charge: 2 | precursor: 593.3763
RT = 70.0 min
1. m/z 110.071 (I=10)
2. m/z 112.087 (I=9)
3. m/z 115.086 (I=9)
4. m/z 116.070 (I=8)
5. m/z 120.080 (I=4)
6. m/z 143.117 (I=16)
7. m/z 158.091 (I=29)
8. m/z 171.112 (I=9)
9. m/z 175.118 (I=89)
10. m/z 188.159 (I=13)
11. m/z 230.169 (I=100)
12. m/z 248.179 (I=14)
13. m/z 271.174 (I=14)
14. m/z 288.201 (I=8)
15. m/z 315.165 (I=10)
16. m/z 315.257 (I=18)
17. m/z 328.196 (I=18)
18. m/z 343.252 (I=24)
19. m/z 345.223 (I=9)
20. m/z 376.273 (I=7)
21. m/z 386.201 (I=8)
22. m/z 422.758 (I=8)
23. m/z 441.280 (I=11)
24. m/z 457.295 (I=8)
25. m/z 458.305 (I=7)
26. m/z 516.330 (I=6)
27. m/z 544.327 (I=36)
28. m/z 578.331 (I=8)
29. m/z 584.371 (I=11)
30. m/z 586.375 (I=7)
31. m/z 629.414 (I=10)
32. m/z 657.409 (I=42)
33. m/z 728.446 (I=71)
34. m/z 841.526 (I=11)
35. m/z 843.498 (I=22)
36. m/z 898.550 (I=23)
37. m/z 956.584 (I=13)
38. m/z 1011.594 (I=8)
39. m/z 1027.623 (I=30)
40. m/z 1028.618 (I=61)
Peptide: [TMT6plex]-LNSLAIGLR
Posterior probability: 0.99
Modified residues: a TMT 6/10/11-plex tag on the N-terminus
Molecular formula: C50[13C]4H97N14[15N]O14
Calculated monoisotopic mass: 1184.7444 Da
Share of listed intensity explained: 76%
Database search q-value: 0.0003
Order taken from the database: none
Explained peaks: y1 (175.118) | y2 (288.201) | y3 (345.223) | y4 (458.305) | y8 (843.498) | b1 (343.252) | b2 (457.295) | b3 (544.327) | b4 (657.409) | b5 (728.446) | b6 (841.526) | b7 (898.550) | y1-17 (158.091) | y2-17 (271.174) | y3-17 (328.196) | y4-17 (441.280) | a1 (315.257) | a3 (516.330) | a4 (629.414) | parent-18^2 (584.371) | int IG-28 (143.117) | int IG (171.112) | int NSL (315.165) | int NSLA (386.201) | imm. R-17 (112.087) | intact tag (230.169)

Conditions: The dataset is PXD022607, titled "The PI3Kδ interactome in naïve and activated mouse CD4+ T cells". The biological material was derived from Mus musculus. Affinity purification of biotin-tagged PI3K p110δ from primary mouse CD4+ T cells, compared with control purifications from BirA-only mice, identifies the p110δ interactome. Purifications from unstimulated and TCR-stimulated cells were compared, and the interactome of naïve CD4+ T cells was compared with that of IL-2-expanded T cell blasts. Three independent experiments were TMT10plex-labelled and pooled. Experimental condition: material: CD4+ T cell blasts; extract: streptavidin affinity purification; mixed: p110δ-AviTag vs control pull-down, unstimulated vs TCR-stimulated. The peptides come from proteins digested with trypsin. The spectra come from Q Exactive Plus, and fragmentation was by HCD.